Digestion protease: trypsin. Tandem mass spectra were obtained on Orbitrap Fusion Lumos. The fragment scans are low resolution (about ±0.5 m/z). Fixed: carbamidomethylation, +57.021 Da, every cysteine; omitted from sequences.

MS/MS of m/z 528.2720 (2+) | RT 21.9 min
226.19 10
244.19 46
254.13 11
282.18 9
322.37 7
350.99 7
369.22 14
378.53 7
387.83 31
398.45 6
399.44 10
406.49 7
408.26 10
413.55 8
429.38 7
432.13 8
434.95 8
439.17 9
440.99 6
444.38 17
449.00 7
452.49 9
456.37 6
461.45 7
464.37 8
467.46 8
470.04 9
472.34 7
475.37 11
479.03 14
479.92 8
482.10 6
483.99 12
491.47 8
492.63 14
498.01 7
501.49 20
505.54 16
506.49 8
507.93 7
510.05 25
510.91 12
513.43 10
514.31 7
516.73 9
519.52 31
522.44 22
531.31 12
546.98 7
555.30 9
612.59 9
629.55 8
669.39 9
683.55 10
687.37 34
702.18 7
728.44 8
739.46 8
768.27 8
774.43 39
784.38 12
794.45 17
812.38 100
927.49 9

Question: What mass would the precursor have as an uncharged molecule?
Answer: Multiplying (m/z − 1.00728) by 2 gives a neutral mass of 1054.529 Da.

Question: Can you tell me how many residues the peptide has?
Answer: Its length is 10 residues.

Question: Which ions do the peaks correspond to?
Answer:
244.19: y2 +PK
687.37: y6
774.43: y7 +S
387.83: y7^2
444.38: y8^2 +I
282.18: b3 +[Gln->pyro-Glu]-QGI
369.22: b4 +S
555.30: b6 +GE
812.38: b8 +KE
226.19: y2-18
669.39: y6-18
927.49: y9-17
408.26: b5-18
794.45: b8-18
254.13: a3
784.38: a8
519.52: p-18^2

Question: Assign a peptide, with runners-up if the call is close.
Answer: {"[Gln->pyro-Glu]-QGISGEKEPK": "99%"}

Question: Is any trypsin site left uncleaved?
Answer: 1, on the C-terminal side of K7.